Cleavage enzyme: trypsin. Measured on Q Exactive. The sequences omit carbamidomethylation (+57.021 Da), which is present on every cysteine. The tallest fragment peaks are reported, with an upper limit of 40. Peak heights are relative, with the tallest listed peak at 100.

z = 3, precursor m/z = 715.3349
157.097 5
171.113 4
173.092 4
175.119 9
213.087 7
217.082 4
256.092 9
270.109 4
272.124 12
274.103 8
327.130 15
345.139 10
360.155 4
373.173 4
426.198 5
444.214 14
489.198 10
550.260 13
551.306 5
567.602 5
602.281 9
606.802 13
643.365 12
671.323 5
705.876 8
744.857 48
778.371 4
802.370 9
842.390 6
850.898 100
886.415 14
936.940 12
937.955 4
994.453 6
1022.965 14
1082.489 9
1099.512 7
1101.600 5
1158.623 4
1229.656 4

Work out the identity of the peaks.
850.898: y14++
744.857: y12++
886.415: y15++
1022.965: y18++
606.802: y10++
550.260: y9++
643.365: y5
272.124: b3
936.940: y16++
489.198: int(PDFE)
345.139: int(GDTA)
175.119: y1
802.370: y13++
256.092: int(GDT-H2O)
602.281: int(PDFEL)
1082.489: y9-NH3
274.103: int(GDT)
1099.512: y9
213.087: int(PD)
842.390: y14-NH3++
994.453: y17++
671.323: y11++
426.198: b5-H2O
157.097: b2
360.155: int(PDF)
173.092: int(TA)
373.173: b4
217.082: int(DT)

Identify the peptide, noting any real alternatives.
VGDTAPDFELPDEDNTPRR
Confidence in the match: 0.99
Alternatives: none in contention

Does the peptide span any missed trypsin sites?
Count: 1. Location: after R18.

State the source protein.
thioredoxin-dependent peroxiredoxin (bcp, Q0RHE5), residues 16 to 34.

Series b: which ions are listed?
b2, b3 and b4.